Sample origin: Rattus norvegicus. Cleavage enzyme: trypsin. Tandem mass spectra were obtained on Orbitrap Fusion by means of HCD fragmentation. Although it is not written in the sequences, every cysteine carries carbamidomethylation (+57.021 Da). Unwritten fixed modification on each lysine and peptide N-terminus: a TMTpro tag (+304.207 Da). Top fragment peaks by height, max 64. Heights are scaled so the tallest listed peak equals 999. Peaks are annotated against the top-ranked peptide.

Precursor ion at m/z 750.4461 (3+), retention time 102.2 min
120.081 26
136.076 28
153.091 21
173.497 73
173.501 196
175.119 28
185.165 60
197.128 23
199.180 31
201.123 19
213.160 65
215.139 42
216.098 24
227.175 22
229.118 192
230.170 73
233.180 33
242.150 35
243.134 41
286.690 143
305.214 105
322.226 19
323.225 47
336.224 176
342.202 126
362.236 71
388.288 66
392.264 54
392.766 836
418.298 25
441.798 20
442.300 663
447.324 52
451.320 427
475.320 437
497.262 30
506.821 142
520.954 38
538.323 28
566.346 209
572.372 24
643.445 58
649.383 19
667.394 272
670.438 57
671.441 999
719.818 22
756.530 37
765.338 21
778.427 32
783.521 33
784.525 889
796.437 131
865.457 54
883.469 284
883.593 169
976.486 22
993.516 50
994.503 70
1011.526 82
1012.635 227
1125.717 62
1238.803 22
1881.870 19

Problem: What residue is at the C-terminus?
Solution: That is lysine (K).

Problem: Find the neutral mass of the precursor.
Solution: It comes to 2248.316 Da, via (m/z − 1.00728) × 3.

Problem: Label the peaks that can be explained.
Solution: 451.320 [y1], 566.346 [y2], 667.394 [y3], 796.437 [y4], 883.469 [y5], 1011.526 [y6], 362.236 [b1], 475.320 [b2], 572.372 [b3], 671.441 [b4], 784.525 [b5], 883.593 [b6], 1012.635 [b7], 1125.717 [b8], 1238.803 [b9], 649.383 [y3-H2O], 778.427 [y4-H2O], 865.457 [y5-H2O], 993.516 [y6-H2O], 994.503 [y6-NH3], 497.262 [y6-H2O(2+)], 447.324 [a2], 643.445 [a4], 756.530 [a5], 185.165 [int(VL-CO)], 197.128 [int(PV)], 199.180 [int(LL-CO)], 201.123 [int(VE-CO)], 213.160 [int(VL)], 215.139 [int(EL-CO)], 216.098 [int(QS)], 227.175 [int(LL)], 229.118 [int(VE)], 242.150 [int(LQ)], 243.134 [int(EL)], 342.202 [int(LVE)], 538.323 [int(PVLVE)], 305.214 [cleaved tag]

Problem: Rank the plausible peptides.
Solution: GLPVLVELLQSETDK
How sure: 99%

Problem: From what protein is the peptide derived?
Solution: Splicing regulator ARVCF (Arvcf, B4F7F3), residues 705 to 719 (not unique: other genes encoding it, 1).